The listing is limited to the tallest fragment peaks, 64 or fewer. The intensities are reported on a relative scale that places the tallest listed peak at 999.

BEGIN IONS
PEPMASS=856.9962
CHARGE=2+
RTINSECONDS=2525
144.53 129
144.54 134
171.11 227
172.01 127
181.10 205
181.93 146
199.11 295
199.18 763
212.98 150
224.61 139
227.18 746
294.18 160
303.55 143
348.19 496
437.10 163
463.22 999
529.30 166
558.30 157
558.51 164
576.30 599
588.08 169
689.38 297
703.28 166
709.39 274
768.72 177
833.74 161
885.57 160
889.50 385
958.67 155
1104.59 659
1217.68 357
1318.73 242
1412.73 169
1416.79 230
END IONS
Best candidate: LLAPTLSQSLILN[Deamidated]GGSK - 0.99
Formula: C76H133N19O25; Calculated mass: 1711.9720 Da; Error: +3.4 ppm; Backbone bonds with an ion: 9 of 16; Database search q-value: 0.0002; Observed mass: 1711.978 Da; Order taken from the database: A3-P4, S7-Q8, S9-L10, G14-K17
Assigned peaks: 348.19 (y4) | 463.22 (y5) | 576.30 (y6) | 689.38 (y7) | 889.50 (y9) | 1104.59 (y11) | 1217.68 (y12) | 1318.73 (y13) | 227.18 (b2) | 199.18 (a2) | 171.11 (internal PT-CO) | 181.10 (internal PT-H2O) | 199.11 (internal PT)

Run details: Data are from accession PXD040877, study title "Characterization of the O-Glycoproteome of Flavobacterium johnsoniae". The sample originates from Flavobacterium johnsoniae UW101. The sample: strain: UW101; extract: SDS-PAGE gel bands, trypsin digest. The proteins had been digested by trypsin. Recorded on Orbitrap Fusion Lumos.